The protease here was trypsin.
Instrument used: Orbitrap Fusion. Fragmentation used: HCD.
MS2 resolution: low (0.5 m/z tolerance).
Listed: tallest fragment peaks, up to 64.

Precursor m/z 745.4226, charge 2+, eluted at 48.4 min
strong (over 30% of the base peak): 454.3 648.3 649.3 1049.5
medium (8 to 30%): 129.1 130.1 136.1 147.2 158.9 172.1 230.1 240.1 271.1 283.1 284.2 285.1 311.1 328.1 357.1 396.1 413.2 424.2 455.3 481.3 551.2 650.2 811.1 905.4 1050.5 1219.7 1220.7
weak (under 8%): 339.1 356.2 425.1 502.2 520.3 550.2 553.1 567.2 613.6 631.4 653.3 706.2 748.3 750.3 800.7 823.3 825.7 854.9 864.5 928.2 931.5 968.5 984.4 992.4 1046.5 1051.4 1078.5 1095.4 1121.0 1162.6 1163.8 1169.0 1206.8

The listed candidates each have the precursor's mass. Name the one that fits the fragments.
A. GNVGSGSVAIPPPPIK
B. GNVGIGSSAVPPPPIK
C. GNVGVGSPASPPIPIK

B

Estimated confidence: near certain
Peak identities: y1-H2O at 129.1; y1 at 147.2; b2 at 172.1; b3 at 271.1; b4-NH3 at 311.1; b4 at 328.1; y3-H2O at 339.1; y3 at 357.1; a5 at 413.2; b5-NH3 at 424.2; y4 at 454.3; y4 isotope at 455.3; b6-NH3 at 481.3; y5 at 551.2; b7-H2O at 567.2; y6-NH3 at 631.4; y6 at 648.3; y6 isotope at 649.3; y9 at 905.4; y10 at 992.4; y11 at 1049.5; y11 isotope at 1050.5; y12 at 1162.6; y12 isotope at 1163.8; y13 at 1219.7